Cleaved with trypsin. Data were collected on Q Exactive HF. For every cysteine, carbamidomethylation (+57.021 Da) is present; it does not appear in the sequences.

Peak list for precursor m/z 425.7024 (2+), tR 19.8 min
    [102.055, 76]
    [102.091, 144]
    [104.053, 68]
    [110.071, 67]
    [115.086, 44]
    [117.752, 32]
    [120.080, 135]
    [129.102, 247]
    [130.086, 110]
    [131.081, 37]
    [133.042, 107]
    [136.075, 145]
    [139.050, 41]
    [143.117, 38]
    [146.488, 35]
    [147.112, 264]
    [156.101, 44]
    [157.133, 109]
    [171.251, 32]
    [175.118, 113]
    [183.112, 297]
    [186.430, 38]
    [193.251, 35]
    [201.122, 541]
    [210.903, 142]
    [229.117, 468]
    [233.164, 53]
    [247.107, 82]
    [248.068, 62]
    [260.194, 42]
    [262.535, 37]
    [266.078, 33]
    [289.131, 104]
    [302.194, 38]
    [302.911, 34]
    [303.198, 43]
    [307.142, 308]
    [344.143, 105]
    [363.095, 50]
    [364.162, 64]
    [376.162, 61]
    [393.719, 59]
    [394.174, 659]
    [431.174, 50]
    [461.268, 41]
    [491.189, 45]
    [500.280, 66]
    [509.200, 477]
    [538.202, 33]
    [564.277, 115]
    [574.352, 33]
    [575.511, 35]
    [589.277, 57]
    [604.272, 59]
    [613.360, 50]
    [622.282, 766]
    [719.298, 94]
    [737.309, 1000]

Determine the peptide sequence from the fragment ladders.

Precursor: m/z 425.7024; charge: 2+; neutral mass: 849.390 Da.

With water plus a proton (19.018) as the starting point, the y ladder from the C-terminus reads:
y1 147.112: +128.094 = K
y2 307.142: +160.030 = C(+57.02)
y3 394.174: +87.032 = S
y4 509.200: +115.026 = D
y5 622.282: +113.082 = L/I
y6 737.309: +115.027 = D
Last y ion to whole peptide (MH+): 113.09 = L/I

The match is the peptide LDLDSCK. Its calculated mass is 849.390 Da. Caveat: nothing in these steps tells L from I.

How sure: 99%
Identified fragments: 129.102 [y1-H2O] | 130.086 [y1-NH3] | 133.042 [C(cam) immonium] | 147.112 [y1] | 201.122 [a2] | 229.117 [b2] | 248.068 [internal SC] | 289.131 [y2-H2O] | 307.142 [y2] | 344.143 [internal DLD] | 363.095 [internal DSC] | 376.162 [y3-H2O] | 394.174 [y3] | 431.174 [internal DLDS] | 491.189 [y4-H2O] | 509.200 [y4] | 604.272 [y5-H2O] | 622.282 [y5] | 719.298 [y6-H2O] | 737.309 [y6]